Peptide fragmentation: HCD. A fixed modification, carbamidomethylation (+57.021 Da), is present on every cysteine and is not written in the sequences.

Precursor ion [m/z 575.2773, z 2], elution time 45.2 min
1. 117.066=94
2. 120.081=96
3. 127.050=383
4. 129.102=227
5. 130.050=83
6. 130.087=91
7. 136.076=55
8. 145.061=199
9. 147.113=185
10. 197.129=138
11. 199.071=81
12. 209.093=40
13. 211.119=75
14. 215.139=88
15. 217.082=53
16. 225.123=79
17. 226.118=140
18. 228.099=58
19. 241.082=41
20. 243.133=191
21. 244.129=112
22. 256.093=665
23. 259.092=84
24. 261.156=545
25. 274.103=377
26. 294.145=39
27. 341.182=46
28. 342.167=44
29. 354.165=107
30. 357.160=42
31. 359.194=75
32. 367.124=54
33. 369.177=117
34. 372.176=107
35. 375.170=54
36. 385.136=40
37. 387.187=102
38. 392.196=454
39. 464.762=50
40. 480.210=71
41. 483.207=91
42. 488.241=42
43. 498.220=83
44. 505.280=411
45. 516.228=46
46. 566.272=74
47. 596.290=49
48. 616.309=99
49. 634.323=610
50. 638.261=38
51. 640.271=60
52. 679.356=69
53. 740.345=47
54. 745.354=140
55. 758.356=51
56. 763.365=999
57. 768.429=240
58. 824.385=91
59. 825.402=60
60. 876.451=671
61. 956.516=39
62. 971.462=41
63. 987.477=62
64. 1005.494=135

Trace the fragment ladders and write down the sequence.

For the precursor at m/z 575.2773 in charge state 2+, the neutral mass is 1148.540 Da.

With water plus a proton (19.018) as the starting point, the y ladder from the C-terminus reads:
y1 147.113: +128.095 = K
y2 261.156: +114.043 = N
y3 392.196: +131.040 = M
y4 505.280: +113.084 = L/I
y5 634.323: +129.043 = E
y6 763.365: +129.042 = E
y7 876.451: +113.086 = L/I
y8 1005.494: +129.043 = E
Intact peptide (MH+) less the final y ion: 144.05 = a gap that may be G + S (this step gives no order)

b-ion ladder, read starting at the N-terminus, from a single proton (1.007):
b2 145.061: +144.054 = a gap that may be G + S (this step gives no order)
b3 274.103: +129.042 = E
b4 387.187: +113.084 = L/I
b5 516.228: +129.041 = E
b7 758.356: +242.128 = a gap that may be E + L/I, or K + N (this step gives no order)
What is left from the last b ion to MH+ less water: 373.18 = residues left unassigned

Partial sequence: {144.054}ELEELMNK. Each L may be isoleucine.

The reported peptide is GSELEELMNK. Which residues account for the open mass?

144.054 Da is GS, whose residues add up to 144.053.
The peptide's calculated mass is 1148.538 Da.

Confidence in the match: secure
What each peak is:
147.113 y1
261.156 y2
392.196 y3
505.280 y4
634.323 y5
763.365 y6
876.451 y7
1005.494 y8
145.061 b2
274.103 b3
387.187 b4
516.228 b5
758.356 b7
129.102 y1-H2O
130.087 y1-NH3
244.129 y2-NH3
375.170 y3-NH3
616.309 y5-H2O
745.354 y6-H2O
987.477 y8-H2O
127.050 b2-H2O
256.093 b3-H2O
369.177 b4-H2O
498.220 b5-H2O
740.345 b7-H2O
117.066 a2
359.194 a4
566.272 p-H2O++
199.071 int SE-H2O
215.139 int EL-CO
217.082 int SE
225.123 int EL-H2O
241.082 int EE-H2O
243.133 int EL
259.092 int EE
354.165 int ELE-H2O
372.176 int ELE